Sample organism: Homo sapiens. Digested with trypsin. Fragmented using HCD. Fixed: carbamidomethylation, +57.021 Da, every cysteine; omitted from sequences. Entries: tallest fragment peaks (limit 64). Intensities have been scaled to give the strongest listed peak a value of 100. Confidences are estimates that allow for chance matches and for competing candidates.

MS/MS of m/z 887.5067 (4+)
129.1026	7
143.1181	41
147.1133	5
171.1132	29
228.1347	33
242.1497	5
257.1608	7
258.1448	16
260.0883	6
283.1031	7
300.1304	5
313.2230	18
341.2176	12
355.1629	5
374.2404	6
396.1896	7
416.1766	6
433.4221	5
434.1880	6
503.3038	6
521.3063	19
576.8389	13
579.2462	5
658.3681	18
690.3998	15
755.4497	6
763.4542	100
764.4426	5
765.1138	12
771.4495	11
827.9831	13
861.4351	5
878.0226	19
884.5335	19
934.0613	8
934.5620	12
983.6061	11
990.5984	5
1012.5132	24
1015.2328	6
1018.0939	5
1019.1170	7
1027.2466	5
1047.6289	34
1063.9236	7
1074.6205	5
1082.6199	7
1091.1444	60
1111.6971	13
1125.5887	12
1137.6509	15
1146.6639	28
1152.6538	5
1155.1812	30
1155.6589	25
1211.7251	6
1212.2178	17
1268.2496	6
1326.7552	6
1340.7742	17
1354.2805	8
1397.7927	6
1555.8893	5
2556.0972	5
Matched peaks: 147.1133 is y1, 374.2404 is y3, 521.3063 is y4, 658.3681 is y5, 771.4495 is y6, 884.5335 is y7, 983.6061 is y8, 1111.6971 is y9, 1340.7742 is y12, 1555.8893 is y14, 827.9831 is y15²⁺, 934.0613 is y17²⁺, 990.5984 is y18²⁺, 1019.1170 is y19²⁺, 1047.6289 is y20²⁺, 1091.1444 is y21²⁺, 1155.1812 is y22²⁺, 1211.7251 is y23²⁺, 1268.2496 is y24²⁺, 1354.2805 is y26²⁺, 1397.7927 is y27²⁺, 171.1132 is b2, 228.1347 is b3, 341.2176 is b4, 1012.5132 is b11, 1125.5887 is b12, 129.1026 is y1-H2O, 257.1608 is y2-H2O, 258.1448 is y2-NH3, 1082.6199 is y21-NH3²⁺, 1146.6639 is y22-NH3²⁺, 1152.6538 is b25-NH3²⁺, 143.1181 is a2, 313.2230 is a4, 242.1497 is int(IQ), 260.0883 is int(SGD), 300.1304 is int(QGN), 934.5620 is y17²⁺ isotope, 1212.2178 is y23²⁺ isotope
Best hit: AVGIQGNLSGDLLQSGGLLVVSKGGDKVLLHFVQK
Assignment confidence: near certain
Could also be: n/a
Modifications: none
Formula: C159H268N44O47
Explained intensity: 66%
Protein match: Prostamide/prostaglandin F synthase (PRXL2B, Q8TBF2)
Location: 131-165
Observed mass: 3545.998 Da